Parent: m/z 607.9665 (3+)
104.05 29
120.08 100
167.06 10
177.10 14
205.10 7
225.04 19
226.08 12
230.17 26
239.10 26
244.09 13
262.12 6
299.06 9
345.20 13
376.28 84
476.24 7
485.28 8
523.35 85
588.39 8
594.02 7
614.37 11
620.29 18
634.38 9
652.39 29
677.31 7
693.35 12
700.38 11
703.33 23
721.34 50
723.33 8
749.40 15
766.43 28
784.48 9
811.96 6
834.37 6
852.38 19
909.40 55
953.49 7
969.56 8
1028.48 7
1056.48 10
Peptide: (+229.16)-DMSGTMGFNEFK(+229.16)
Match confidence: secure, 99%
Modified residues: a TMT 6/10/11-plex tag on the N-terminus and a TMT 6/10/11-plex tag on K12; Molecular formula: C74[13C]8H126N16[15N]2O24S2; Backbone bonds with an ion: 10 of 11; From protein: Sorcin (Sri, Q6P069); Residues: 85-96; Measured neutral mass: 1820.878 Da
Peaks accounted for:
104.05 29 imm M
120.08 100 imm F
167.06 10 n/a
177.10 14 int(GF-CO)
205.10 7 int(GF)
225.04 19 n/a
226.08 12 int(NE-H2O)
230.17 26 cleaved tag
239.10 26 n/a
244.09 13 int(NE)
262.12 6 int(FN)
299.06 9 n/a
345.20 13 b1
376.28 84 y1
476.24 7 b2
485.28 8 n/a
523.35 85 y2
588.39 8 n/a
594.02 7 n/a
614.37 11 n/a
620.29 18 b4
634.38 9 y3-H2O
652.39 29 y3
677.31 7 n/a
693.35 12 a5
700.38 11 n/a
703.33 23 b5-H2O
721.34 50 b5
723.33 8 n/a
749.40 15 y4-NH3
766.43 28 y4
784.48 9 n/a
811.96 6 n/a
834.37 6 b6-H2O
852.38 19 b6
909.40 55 b7
953.49 7 y6-NH3
969.56 8 n/a
1028.48 7 n/a
1056.48 10 b8

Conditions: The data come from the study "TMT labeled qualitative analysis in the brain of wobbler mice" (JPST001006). The sample was taken from Mus musculus. Brain proteins digested, TMT-labelled, pooled, high-pH reversed-phase fractionated; LC-MS/MS on Q Exactive. Conditions of this sample: material: brain; tmt mix: wobbler and wild type; fraction: 12. Protein digestion was performed with trypsin. Measured on Q Exactive.